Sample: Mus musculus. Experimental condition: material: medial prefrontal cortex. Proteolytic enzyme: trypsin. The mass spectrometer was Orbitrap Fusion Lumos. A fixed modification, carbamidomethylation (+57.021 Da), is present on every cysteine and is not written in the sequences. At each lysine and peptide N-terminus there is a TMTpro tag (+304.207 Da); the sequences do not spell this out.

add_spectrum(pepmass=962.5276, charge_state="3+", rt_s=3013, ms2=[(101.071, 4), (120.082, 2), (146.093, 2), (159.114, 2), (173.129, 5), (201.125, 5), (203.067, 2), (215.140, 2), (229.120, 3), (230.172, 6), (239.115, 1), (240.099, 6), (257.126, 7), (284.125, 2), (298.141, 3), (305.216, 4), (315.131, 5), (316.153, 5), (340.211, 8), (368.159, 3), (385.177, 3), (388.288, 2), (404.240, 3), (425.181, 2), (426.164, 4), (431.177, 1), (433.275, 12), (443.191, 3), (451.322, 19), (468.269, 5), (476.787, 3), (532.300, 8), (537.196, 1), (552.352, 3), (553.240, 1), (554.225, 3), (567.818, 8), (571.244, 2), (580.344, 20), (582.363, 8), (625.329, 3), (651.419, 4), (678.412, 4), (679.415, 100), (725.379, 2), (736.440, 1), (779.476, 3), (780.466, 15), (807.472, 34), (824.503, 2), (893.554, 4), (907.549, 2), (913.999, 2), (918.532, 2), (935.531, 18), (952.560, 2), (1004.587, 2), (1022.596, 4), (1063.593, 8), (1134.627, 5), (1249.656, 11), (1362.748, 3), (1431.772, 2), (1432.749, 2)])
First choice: QFVQQQADLSIDSVELTPMK
Conf.: 99%
Formula: C115[13C]14H211N27[15N]4O40S
Calculated mass: 2884.5501 Da
Precursor error: +3.8 ppm
Matched intensity: 79%
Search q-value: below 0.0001
Protein match: Hyccin 2 (Hycc2, Q8C729)
Protein positions: 407-426
Organism: Mus musculus
Precursor neutral mass: 2884.561 Da
Stretches of unproven order: S10-V14
Peak assignments:
Imm-Q	101.071
Imm-F	120.082
internal-LS-CO	173.129
internal-LS	201.125
internal-DS	203.067
internal-LT	215.140
internal-DL	229.120
internal-QQ	257.126
internal-DLS-H2O	298.141
whole tag	305.216
internal-QAD	315.131
internal-DLS	316.153
y3 2+	340.211
internal-DSVE	431.177
b1	433.275
internal-QQAD	443.191
y1	451.322
a2	552.352
b2	580.344
y2	582.363
a3	651.419
b3	679.415
a4	779.476
y4	780.466
b4	807.472
y5	893.554
b5	935.531
y6-H2O	1004.587
y6	1022.596
b6	1063.593
b7	1134.627
b8	1249.656
b9	1362.748
b10-H2O	1431.772
b10-NH3	1432.749